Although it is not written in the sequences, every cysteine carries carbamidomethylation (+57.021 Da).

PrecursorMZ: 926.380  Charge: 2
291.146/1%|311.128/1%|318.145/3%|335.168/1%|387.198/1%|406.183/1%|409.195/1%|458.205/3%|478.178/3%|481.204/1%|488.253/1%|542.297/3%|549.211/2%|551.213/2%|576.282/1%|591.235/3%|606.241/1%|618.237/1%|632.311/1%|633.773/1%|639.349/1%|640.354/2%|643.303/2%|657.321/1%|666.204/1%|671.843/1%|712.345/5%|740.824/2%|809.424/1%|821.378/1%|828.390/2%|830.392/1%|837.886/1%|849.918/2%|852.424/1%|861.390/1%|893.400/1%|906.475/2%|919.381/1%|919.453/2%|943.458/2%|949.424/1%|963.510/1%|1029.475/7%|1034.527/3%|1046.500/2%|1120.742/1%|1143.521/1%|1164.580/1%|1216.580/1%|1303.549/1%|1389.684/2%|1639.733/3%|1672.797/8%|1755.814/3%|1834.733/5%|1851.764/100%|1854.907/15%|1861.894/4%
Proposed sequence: (+26)-YQCACNPGYHSTPDR (40%)
Fragment assignments: 387.198 y3, 488.253 y4, 712.345 y6, 1029.475 y9, 1143.521 y10, 1303.549 y11, 318.145 b2, 478.178 b3, 549.211 b4, 458.205 y8-17^2, 1851.764 prec

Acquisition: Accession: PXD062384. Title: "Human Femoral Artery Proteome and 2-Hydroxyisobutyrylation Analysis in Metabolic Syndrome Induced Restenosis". The material is from Homo sapiens. Proteolysis: trypsin. The mass spectrometer used for acquisition was timsTOF Pro. The software merged each recognised isotope cluster into one peak at charge 1.